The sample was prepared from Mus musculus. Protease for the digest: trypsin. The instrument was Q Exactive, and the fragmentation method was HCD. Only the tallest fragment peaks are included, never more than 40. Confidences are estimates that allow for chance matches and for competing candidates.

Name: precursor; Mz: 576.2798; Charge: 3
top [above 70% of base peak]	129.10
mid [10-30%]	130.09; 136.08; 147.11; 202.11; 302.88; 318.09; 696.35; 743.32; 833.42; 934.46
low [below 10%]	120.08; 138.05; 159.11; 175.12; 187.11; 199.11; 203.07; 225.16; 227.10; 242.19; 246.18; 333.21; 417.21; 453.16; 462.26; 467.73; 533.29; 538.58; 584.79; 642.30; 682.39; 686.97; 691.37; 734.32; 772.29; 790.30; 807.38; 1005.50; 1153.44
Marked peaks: {"147.11": "y1", "246.18": "y2", "333.21": "y3", "462.26": "y4", "533.29": "y5", "696.35": "y6", "833.42": "y7", "417.21": "y7²⁺", "934.46": "y8", "467.73": "y8²⁺", "1005.50": "y9", "584.79": "y10²⁺", "642.30": "y11²⁺", "743.32": "y13²⁺", "807.38": "y14²⁺", "538.58": "y14³⁺", "242.19": "b2", "129.10": "y1-H2O", "130.09": "y1-NH3", "734.32": "y13-H2O²⁺", "225.16": "b2-NH3", "159.11": "int SV-CO", "187.11": "int SV", "203.07": "int SD", "318.09": "int SDN(deam)", "136.08": "immonium Y"}
Proposed sequence: LKSDN(deam)YATHYAESVK
Confidence: 98%
Mods: deamidation on N5 | Chemical formula: C76H115N19O27 | Calculated monoisotopic mass: 1725.8210 Da | Precursor mass error: -2.0 ppm | Bond coverage: 13 of 14 | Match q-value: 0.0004